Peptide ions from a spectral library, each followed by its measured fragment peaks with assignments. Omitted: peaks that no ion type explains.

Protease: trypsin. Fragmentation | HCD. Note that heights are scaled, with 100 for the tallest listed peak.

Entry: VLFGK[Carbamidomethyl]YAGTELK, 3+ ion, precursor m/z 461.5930
{147.1127, 28} y1
{185.1649, 100} a2
{213.1595, 26} b2
{242.1858, 4} y2-H2O
{260.1963, 31} y2
{371.2295, 4} y3-H2O
{390.2117, 5} int FGK[Carbamidomethyl]
{483.7651, 6} y8++
{512.2770, 15} y9++
{547.3086, 6} y5
{585.8137, 35} y10++
{618.3473, 24} y6
{781.4087, 38} y7
{1023.5405, 13} y9
Assignment confidence: probable

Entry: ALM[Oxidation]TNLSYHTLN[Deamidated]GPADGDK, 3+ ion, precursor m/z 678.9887
{147.1128, 17} y1
{157.1336, 80} a2
{185.1287, 36} b2
{198.0875, 3} int TN-H2O
{216.0973, 12} int TN
{249.0903, 17} int M[Oxidation]T
{261.1270, 4} int LM[Oxidation]
{262.1392, 4} y2
{268.1656, 6} b3-CH4SO
{301.1295, 4} int YH
{319.1617, 42} y3
{332.1642, 17} b3
{352.1988, 11} int HTL
{363.1337, 4} int M[Oxidation]TN
{434.1881, 16} y4
{456.1731, 8} int PADGD
{467.2274, 6} int HTLN[Deamidated]
{476.2187, 8} int LM[Oxidation]TN
{554.2567, 7} y11-H2O++
{554.7590, 8} y11-H2O++ isotope
{563.2585, 14} y11++
{602.2810, 25} y6
{635.7888, 4} y12-H2O++
{659.2984, 100} y7
{744.8519, 9} y14++
{756.3223, 7} y8-H2O
{774.3262, 71} y8
{801.8738, 9} y15++
{802.3774, 10} y15++ isotope
{843.8907, 10} y16-NH3++
{852.3986, 22} y16++
{887.4108, 28} y9
{893.9121, 14} y17-CH4SO++
{925.9136, 8} y17++
{970.4457, 8} y10-H2O
{988.4583, 33} y10
{1107.5002, 8} y11-H2O
{1125.5231, 23} y11
{1375.6063, 11} y13
Assignment confidence: confident